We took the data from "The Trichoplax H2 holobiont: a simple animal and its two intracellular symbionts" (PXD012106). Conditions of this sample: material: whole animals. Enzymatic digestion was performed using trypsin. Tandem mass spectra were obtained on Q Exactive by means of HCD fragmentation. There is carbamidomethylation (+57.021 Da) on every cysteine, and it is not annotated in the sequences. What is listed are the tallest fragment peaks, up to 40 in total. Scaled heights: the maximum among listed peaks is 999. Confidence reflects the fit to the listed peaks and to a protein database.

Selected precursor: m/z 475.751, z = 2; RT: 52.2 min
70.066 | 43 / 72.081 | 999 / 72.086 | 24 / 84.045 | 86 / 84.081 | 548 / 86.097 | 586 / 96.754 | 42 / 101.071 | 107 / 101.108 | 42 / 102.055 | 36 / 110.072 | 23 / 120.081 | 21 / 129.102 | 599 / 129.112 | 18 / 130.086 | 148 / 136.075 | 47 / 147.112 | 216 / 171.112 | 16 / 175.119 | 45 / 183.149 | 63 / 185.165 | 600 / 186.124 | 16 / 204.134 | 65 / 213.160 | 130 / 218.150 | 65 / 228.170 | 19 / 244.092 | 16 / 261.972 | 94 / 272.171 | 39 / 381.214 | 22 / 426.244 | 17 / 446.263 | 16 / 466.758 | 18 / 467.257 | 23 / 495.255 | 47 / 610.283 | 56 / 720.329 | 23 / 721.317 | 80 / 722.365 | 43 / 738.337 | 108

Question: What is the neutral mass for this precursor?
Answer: 949.487 Da, which is the difference m/z − 1.00728 multiplied by 2.

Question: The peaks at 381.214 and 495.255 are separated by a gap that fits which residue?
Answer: The step is 114.041; asparagine (N) has residue mass 114.043 and matches it.

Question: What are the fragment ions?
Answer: 147.11: y1, 218.15: y2, 381.21: y3, 495.26: y4, 610.28: y5, 738.34: y6, 213.16: b2, 129.10: y1-18, 130.09: y1-17, 720.33: y6-18, 721.32: y6-17, 185.17: a2, 244.09: internal-QD, 72.08: V immonium, 84.05: Q-17 immonium, 84.08: K-17 immonium, 86.10: L/I immonium, 101.07: Q immonium, 101.11: K immonium, 136.08: Y immonium

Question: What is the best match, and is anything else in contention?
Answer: VLQDNYAK
How sure: high, 99%
Alternatives: none

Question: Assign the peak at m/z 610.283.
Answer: For m/z 610.283, the assignment is y5: the last 5 residues (DNYAK), charge 1+.

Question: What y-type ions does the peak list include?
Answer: y1, y2, y3, y4, y5 and y6.